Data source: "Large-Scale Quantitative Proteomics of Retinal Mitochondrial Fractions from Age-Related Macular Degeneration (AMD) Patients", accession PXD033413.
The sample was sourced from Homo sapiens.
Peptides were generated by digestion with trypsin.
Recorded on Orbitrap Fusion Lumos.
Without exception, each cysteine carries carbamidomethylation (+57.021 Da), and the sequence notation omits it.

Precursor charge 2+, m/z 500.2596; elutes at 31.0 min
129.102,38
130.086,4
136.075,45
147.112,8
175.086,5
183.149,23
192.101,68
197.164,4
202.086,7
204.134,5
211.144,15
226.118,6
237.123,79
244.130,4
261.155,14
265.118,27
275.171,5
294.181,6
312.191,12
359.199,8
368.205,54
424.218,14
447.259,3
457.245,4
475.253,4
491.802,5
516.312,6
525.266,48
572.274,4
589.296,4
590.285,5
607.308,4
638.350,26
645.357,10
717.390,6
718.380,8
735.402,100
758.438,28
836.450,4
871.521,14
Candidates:
1. YTPLTYNK | near certain, 99%
Modified residues: none
Molecular formula: C47H70N10O14
Theoretical neutral mass: 998.5073 Da
Error: -2.6 ppm
Backbone bonds with an ion: 7 of 7
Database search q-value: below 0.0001
Taxon: Homo sapiens
Order not shown by the fragments: none
Explained peaks:
- y(1)-H2O, 129.102
- y(1)-NH3, 130.086
- imm Y, 136.075
- y(1), 147.112
- int(PL-CO), 183.149
- int(PL), 211.144
- a(2), 237.123
- y(2)-NH3, 244.130
- y(2), 261.155
- b(2), 265.118
- int(TPL-H2O), 294.181
- int(TPL), 312.191
- y(6)-H2O²⁺, 359.199
- y(6)²⁺, 368.205
- y(3), 424.218
- a(4), 447.259
- b(4)-H2O, 457.245
- b(4), 475.253
- y(4), 525.266
- int(PLTYN), 589.296
- y(5), 638.350
- y(6)-H2O, 717.390
- y(6)-NH3, 718.380
- y(6), 735.402
- y(7), 836.450
Further peaks fit a co-eluting peptide: KLIELQAGK, 2+, precursor 500.31. Ions: y(2) 204.134, y(3) 275.171, y(5) 516.312, y(6) 645.357, y(7) 758.438, y(8) 871.521